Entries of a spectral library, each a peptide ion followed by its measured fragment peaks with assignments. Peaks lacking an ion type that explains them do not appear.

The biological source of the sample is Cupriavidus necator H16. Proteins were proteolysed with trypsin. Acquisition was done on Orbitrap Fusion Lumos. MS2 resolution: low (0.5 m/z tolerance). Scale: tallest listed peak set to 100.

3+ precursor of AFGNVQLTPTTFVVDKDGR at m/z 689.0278
(190.93 73) a2
(232.08 68) y2
(276.00 29) b3
(345.06 31) y6++
(489.15 84) b5
(569.71 31) y10++
(589.99 48) y5
(617.63 48) y11++
(668.26 50) y12++
(724.70 62) y13++
(779.77 28) y14-H2O++
(788.22 35) y7
(886.28 28) y16-H2O++
(895.38 68) y16++
(923.96 28) y17++
(1234.47 100) y11
(1335.55 57) y12
Estimated confidence: firm

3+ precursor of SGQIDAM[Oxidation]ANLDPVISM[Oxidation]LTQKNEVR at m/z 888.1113
(144.92 27) b2
(273.07 100) b3
(501.12 26) b5
(517.24 29) y4
(611.65 38) y10++
(765.72 41) y13++
(790.21 35) b8
(972.35 67) y17++
(1046.07 40) y18++
(1134.71 28) y9
(1139.41 39) y20++
(1334.69 29) y11
Estimated confidence: firm

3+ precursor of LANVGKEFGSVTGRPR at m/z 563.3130
(157.07 14) a2 or y1-H2O
(185.03 14) b2
(298.94 23) b3
(430.40 17) b8++
(458.90 12) b9++
(485.10 22) y4
(488.63 21) y9++
(525.74 40) y15+++
(553.21 14) y10++
(617.65 17) y11++
(645.78 100) y12++
(685.19 22) y6
(695.30 22) y13++ or b7-NH3
(752.13 16) y14++
(788.22 28) y15++
Estimated confidence: firm